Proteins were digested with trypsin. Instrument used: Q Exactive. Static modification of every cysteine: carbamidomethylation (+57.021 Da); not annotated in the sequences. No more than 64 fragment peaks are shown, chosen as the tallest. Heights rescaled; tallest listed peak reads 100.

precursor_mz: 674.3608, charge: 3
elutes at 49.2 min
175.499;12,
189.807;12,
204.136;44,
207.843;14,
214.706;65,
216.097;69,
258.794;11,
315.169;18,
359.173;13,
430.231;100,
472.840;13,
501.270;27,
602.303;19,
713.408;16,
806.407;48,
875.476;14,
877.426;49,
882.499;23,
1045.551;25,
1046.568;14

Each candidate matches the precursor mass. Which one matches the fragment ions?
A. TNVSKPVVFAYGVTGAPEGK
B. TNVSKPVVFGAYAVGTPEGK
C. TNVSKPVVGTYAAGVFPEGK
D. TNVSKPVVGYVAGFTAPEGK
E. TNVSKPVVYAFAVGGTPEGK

D, which is TNVSKPVVGYVAGFTAPEGK. Matches among the b and y ions: 5 for A, 4 for B, 6 for C, 10 for D and 4 for E.

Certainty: very strong
Peaks accounted for: 204.136 (y2+ +GK), 430.231 (y4+ +PE), 501.270 (y5+ +A), 602.303 (y6+ +T), 806.407 (y8+ +GF), 877.426 (y9+ +A), 216.097 (b2+ +TN), 315.169 (b3+ +V), 882.499 (b9+), 1045.551 (b10+ +Y)